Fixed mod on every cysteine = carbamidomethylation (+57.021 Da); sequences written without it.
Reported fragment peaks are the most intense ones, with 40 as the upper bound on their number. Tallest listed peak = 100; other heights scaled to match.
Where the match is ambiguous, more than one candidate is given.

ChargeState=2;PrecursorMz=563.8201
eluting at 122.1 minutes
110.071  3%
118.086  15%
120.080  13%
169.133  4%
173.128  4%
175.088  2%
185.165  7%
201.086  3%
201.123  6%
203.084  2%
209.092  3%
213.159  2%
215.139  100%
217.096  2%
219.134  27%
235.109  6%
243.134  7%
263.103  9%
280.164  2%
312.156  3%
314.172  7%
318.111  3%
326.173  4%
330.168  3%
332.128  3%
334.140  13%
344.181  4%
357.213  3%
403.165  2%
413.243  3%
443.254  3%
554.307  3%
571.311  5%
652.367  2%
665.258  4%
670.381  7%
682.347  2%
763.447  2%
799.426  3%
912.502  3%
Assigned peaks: y1 at 118.086; y2 at 215.139; y3 at 344.181; b2 at 213.159; b4 at 357.213; b7 at 670.381; b9 at 912.502; y3-H2O at 326.173; b7-H2O at 652.367; a2 at 185.165; int. SL-CO at 173.128; int. EA at 201.086; int. SL at 201.123; int. LE at 243.134; int. LEA at 314.172
Proposed peptide: VLGSLEALEPV, 99%
Modifications: none
Formula: C51H87N11O17
Calculated monoisotopic mass: 1125.6281 Da
Cleavages seen: 6 of 10
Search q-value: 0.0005
Protein match: Amine oxidase [flavin-containing] B (MAOB, P27338)
Position in protein: 371-381
Observed mass: 1125.626 Da
Specificity: one end was not made by the enzyme
Residues the ladder does not order: V1-L2, G3-S4, L5-A7

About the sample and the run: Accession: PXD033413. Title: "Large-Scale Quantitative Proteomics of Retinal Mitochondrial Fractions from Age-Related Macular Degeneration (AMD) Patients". Source organism: Homo sapiens. Experimental condition: material: retinal pigment epithelium, organelle-enriched fraction; clinical group: early AMD (Minnesota Grading System stage 2). Digestion protease: trypsin. Source instrument: Orbitrap Fusion Lumos.